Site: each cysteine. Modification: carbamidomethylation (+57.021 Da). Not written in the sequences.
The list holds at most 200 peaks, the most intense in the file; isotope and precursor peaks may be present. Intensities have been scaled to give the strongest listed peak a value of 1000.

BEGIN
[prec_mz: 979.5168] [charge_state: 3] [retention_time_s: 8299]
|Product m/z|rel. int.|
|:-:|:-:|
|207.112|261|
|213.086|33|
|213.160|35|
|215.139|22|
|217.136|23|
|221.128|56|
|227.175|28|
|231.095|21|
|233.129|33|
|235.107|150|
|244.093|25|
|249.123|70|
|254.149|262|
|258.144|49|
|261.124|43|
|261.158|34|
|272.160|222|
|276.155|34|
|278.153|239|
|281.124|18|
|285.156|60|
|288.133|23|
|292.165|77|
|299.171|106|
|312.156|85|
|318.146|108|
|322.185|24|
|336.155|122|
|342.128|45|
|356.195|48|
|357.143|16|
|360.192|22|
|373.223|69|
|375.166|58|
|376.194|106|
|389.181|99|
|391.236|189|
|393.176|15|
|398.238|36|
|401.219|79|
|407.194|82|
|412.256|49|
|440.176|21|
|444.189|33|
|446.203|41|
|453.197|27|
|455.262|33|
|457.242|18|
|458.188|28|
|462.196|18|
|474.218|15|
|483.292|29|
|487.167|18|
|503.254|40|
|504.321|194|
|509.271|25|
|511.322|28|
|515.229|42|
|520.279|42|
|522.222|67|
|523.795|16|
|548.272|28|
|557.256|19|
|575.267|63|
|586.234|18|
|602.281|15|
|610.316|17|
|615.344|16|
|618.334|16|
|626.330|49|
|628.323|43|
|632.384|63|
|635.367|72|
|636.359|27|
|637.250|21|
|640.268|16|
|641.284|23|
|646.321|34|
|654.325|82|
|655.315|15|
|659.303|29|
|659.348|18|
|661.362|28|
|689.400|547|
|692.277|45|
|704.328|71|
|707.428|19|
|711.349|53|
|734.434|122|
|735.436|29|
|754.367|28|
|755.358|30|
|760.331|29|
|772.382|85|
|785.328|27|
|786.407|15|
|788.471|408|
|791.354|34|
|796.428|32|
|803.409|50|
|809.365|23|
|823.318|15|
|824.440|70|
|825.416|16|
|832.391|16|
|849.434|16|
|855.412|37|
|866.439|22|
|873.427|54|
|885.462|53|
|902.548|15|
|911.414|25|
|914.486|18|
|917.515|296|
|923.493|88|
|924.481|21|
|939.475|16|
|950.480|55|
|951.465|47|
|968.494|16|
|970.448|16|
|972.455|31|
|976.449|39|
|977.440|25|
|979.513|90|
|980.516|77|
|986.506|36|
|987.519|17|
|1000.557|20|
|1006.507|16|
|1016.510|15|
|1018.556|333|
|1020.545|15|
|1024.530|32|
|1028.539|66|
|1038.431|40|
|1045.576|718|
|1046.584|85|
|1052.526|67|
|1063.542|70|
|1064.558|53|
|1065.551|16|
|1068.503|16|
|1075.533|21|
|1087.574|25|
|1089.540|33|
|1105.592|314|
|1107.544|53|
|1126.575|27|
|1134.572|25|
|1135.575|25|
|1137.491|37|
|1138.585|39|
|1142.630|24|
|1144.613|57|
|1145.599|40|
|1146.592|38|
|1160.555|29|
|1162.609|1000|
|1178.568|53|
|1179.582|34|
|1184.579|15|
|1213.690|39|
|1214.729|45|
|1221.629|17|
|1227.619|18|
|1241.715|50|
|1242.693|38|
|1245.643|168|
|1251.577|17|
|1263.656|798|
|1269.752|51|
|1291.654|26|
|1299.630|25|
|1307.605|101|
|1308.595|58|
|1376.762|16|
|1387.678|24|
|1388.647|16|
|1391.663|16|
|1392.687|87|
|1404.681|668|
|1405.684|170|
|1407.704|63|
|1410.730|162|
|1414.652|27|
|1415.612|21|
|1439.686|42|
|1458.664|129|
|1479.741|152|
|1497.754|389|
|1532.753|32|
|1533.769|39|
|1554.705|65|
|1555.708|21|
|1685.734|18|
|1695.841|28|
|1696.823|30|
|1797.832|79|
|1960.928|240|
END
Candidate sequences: {"RLHVEVPVDPVYKPEDLFVNVDSNR": "high"}
Modifications: none
Formula: C132H206N36O40
Theoretical neutral mass: 2935.5192 Da
Precursor mass error: +3.2 ppm
Share of listed intensity explained: 19%
Backbone bonds with an ion: 14 of 24
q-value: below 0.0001
From protein: Major egg antigen (A0A5K4F387)
Species: Schistosoma mansoni
Observed mass: 2935.529 Da
Residues the ladder does not order: R1-E5, P7-D9, N20-D22, S23-R25
Matched peaks:
376.194 → y3
618.334 → b5-NH3
635.367 → b5
654.325 → y11^2
704.328 → y6
734.434 → b6
735.436 → b6 isotope
803.409 → y7
950.480 → y8
979.513 → precursor^3
1028.539 → b9-NH3
1045.576 → b9
1046.584 → b9 isotope
1063.542 → y9
1142.630 → b10
1160.555 → y10-H2O
1178.568 → y10
1241.715 → b11
1307.605 → y11
1387.678 → y12-NH3
1404.681 → y12
1405.684 → y12 isotope
1532.753 → y13
1533.769 → y13 isotope
1695.841 → y14

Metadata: The sample was taken from Schistosoma mansoni. Sample conditions: material: male posterior third (back end); time: adult, 45 days after mouse infection; sex: male. Digestion: trypsin.